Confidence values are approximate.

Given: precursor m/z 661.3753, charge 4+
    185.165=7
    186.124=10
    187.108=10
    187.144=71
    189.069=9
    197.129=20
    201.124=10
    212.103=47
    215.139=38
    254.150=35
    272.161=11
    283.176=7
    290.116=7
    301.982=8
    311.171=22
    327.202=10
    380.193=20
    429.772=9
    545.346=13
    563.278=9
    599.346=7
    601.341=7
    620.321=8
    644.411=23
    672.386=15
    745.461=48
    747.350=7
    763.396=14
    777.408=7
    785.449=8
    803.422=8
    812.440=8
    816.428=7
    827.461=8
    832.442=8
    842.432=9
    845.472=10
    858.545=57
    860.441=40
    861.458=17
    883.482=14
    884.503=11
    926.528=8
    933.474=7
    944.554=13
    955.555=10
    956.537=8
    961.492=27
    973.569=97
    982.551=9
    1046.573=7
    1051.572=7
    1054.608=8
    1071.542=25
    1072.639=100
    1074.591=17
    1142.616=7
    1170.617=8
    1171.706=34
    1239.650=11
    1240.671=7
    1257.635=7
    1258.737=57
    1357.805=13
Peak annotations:
m/z 187.11: internal VS
m/z 187.14: a2
m/z 189.07: internal GM
m/z 197.13: b2-H2O
m/z 201.12: internal TV
m/z 212.10: internal PN
m/z 215.14: b2
m/z 254.15: b3-H2O
m/z 272.16: b3
m/z 290.12: internal TGM
m/z 311.17: internal PNV
m/z 429.77: y7++
m/z 545.35: y4
m/z 644.41: y5
m/z 745.46: y6
m/z 777.41: b7
m/z 858.55: y7
m/z 955.56: y8-H2O
m/z 956.54: y8-NH3
m/z 973.57: y8
m/z 1072.64: y9
m/z 1171.71: y10
m/z 1258.74: y11
m/z 1357.81: y12
Leading candidate: LTGMAFRVPTPNVSVVDLTVRLEK
Posterior probability: 60%
Other contenders: ITGMAFRVPTPNVSVVDLTVRLEK (40%)
I/L variants: identical fragment masses.
Neutral mass: 2641.472 Da

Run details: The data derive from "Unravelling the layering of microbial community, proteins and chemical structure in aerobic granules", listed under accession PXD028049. Sample details: organism: microbial community (aerobic granular sludge); extract: cation exchange resin layer extraction, protein. The digestion used trypsin. The experiment used Q Exactive HF as its mass spectrometer.